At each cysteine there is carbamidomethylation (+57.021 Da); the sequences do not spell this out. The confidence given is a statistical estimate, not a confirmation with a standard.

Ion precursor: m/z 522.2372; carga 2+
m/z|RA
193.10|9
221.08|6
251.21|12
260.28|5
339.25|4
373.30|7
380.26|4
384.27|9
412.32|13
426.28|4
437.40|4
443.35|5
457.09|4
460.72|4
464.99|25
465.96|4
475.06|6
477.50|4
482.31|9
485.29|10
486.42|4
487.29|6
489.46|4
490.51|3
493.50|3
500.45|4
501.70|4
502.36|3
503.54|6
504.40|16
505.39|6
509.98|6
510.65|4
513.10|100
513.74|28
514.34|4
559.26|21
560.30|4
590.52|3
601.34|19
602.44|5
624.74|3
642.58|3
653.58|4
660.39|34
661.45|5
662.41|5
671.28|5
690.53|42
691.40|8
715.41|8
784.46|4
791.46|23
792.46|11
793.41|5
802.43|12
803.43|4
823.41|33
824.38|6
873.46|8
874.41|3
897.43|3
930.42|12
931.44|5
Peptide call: GYYTGEPEK
How sure: firm, 99%
Molecular formula: C47H66N10O17
Theoretical neutral mass: 1042.4607 Da
Share of listed intensity explained: 42%
Bond coverage: 6 of 8
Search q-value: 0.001
Protein: Glutathione S-transferase 3, mitochondrial (A0A8W8KKF6)
Residues: 107-115
Protein's organism: Magallana gigas
Order not fixed by the main ion series: G1-Y2, P7-E8
Peak annotations: 373.30 = y3 +PEK; 502.36 = y4 +E; 559.26 = y5 +G; 660.39 = y6 +T; 823.41 = y7 +Y; 412.32 = y7^2+; 221.08 = b2 +GY; 384.27 = b3 +Y; 485.29 = b4 +T; 671.28 = b6 +GE; 897.43 = b8 +PE; 193.10 = a2; 513.10 = precursor-18^2+; 486.42 = b4 isotope; 560.30 = y5 isotope; 661.45 = y6 isotope; 824.38 = y7 isotope

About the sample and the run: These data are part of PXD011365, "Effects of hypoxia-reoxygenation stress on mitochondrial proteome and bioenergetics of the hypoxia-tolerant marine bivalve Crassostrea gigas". Sample organism: Magallana gigas. The sample: material: gill mitochondria; extract: phosphoprotein-enriched mitochondrial proteins. Proteins were proteolysed with trypsin. MS2 resolution: low (0.5 m/z tolerance).